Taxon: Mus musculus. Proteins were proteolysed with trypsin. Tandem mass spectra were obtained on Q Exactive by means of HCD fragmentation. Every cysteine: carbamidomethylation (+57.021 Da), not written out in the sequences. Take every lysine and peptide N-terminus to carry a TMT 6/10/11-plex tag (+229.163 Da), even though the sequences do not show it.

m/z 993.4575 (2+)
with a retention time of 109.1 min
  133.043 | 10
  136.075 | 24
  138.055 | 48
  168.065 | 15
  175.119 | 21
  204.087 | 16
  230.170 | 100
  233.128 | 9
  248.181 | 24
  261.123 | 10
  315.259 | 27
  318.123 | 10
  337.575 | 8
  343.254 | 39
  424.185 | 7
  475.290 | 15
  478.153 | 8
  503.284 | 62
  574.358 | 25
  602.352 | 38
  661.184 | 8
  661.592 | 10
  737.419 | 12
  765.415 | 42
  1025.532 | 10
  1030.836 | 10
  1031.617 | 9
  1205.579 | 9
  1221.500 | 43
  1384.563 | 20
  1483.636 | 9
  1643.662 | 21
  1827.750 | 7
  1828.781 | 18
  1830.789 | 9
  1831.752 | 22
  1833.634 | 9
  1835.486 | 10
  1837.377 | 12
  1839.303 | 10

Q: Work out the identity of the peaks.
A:
175.119 → y1
1221.500 → y9
1384.563 → y10
1483.636 → y11
1643.662 → y12
343.254 → b1
503.284 → b2
602.352 → b3
765.415 → b4
1025.532 → b6
318.123 → y2-NH3
478.153 → y3-NH3
315.259 → a1
475.290 → a2
574.358 → a3
737.419 → a4
233.128 → int(YP-CO)
261.123 → int(YP)
424.185 → int(YPY)
133.043 → imm. C(cam)
136.075 → imm. Y
230.170 → intact tag

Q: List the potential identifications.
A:
1) LCVYPYYTTTCCR	0.99